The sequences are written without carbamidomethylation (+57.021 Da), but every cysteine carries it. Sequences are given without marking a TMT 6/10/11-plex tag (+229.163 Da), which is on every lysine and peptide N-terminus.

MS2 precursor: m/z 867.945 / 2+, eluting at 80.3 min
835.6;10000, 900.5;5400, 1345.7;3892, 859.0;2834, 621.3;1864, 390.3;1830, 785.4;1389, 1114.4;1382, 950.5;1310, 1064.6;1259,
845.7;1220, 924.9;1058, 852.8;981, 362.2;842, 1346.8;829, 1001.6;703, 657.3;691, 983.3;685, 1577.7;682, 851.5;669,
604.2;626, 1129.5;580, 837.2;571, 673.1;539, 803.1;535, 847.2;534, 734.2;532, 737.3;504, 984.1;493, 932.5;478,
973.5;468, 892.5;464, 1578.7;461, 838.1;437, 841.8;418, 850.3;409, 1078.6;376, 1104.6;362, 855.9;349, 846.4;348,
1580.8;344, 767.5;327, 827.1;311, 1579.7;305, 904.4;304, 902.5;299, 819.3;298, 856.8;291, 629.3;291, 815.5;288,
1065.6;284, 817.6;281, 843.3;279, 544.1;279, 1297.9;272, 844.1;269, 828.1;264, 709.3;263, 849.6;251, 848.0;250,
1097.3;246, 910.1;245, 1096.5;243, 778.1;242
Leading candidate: CPGLQN[Deamidated]TIPWYR
Assignment confidence: 0.99
Elemental formula: C76[13C]4H120N19[15N]O21S
Explained intensity: 63%
Backbone bonds with an ion: 6 of 11
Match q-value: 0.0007
Organism: Homo sapiens
Neutral mass: 1733.875 Da
Marked peaks: y4 (621.3) | y6 (835.6) | y7 (950.5) | y8 (1078.6) | y11 (1345.7) | b1 (390.3) | b4 (657.3) | b5 (785.4) | b6 (900.5) | b7 (1001.6) | b8 (1114.4) | y7-H2O (932.5) | b5-H2O (767.5) | b8-H2O (1096.5) | a1 (362.2) | a4 (629.3) | a7 (973.5) | precursor-H2O^2 (859.0) | y11 13C (1346.8)

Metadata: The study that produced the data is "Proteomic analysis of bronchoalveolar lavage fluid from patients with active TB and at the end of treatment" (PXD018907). Sampled organism(s): Homo sapiens. Conditions of this sample: material: bronchoalveolar lavage fluid supernatant; mixed groups: active TB pretreatment and end of treatment in one TMT set; extract: albumin and IgG depleted, C18 StageTip fractionated peptides; fraction: fraction 5. The peptides come from proteins digested with trypsin. Instrument = Orbitrap Fusion Lumos; fragmentation = CID. Fragment tolerance: 0.5 m/z.